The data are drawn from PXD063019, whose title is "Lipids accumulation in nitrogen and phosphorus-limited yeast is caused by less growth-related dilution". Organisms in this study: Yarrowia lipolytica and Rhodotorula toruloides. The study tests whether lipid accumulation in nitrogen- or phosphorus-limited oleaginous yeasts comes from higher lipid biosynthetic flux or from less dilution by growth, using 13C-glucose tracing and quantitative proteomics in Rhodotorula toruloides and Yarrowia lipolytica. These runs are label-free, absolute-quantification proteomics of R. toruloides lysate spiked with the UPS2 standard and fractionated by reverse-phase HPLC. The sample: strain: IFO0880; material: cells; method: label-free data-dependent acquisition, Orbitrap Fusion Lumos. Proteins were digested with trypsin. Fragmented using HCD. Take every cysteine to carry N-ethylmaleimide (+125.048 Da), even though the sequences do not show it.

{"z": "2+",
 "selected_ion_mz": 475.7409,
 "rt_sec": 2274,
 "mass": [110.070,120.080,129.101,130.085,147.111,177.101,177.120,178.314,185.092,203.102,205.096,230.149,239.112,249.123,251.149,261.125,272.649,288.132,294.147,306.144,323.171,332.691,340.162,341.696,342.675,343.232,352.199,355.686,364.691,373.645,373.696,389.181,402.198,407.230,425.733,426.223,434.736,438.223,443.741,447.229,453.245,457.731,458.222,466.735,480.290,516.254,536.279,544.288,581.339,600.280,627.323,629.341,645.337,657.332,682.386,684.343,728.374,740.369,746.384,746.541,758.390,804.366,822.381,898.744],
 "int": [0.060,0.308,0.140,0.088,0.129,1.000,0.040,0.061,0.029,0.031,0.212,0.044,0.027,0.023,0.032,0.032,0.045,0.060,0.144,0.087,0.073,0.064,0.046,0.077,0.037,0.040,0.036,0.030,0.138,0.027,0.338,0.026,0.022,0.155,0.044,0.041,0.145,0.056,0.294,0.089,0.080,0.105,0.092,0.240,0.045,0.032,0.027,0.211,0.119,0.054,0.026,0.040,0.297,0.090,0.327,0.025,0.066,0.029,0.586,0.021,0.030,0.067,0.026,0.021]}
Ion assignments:
147.111 y1 +K
294.147 y2 +M[Oxidation]
407.230 y3 +L
544.288 y4 +H
272.649 y4^2
645.337 y5 +T
323.171 y5^2
746.384 y6 +T
373.696 y6^2
447.229 y7^2 +F
205.096 b2 +GF
306.144 b3 +T
657.332 b6 +THL
804.366 b7 +M[Oxidation]
129.101 y1-H2O
130.085 y1-NH3
230.149 y2-CH4SO
343.232 y3-CH4SO
480.290 y4-CH4SO
581.339 y5-CH4SO
627.323 y5-H2O
682.386 y6-CH4SO
728.374 y6-H2O
341.696 y6-CH4SO^2
364.691 y6-H2O^2
438.223 y7-H2O^2
288.132 b3-H2O
389.181 b4-H2O
740.369 b7-CH4SO
177.101 a2
629.341 a6
443.741 p-CH4SO^2
466.735 p-H2O^2
185.092 int(TT-H2O)
203.102 int(TT)
239.112 int(TH)
249.123 int(FT)
251.149 int(HL)
261.125 int(LM[Oxidation])
340.162 int(TTH)
352.199 int(THL)
453.245 int(TTHL)
110.070 immonium H
120.080 immonium F
Rank 1: GFTTHLM[Oxidation]K
Est. probability: 0.99
Could also be: none close
Chemical formula: C42H67N11O12S | Theoretical neutral mass: 949.4691 Da | Mass error: -2.0 ppm | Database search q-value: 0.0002 | Neutral mass: 949.467 Da | Order taken from the database: none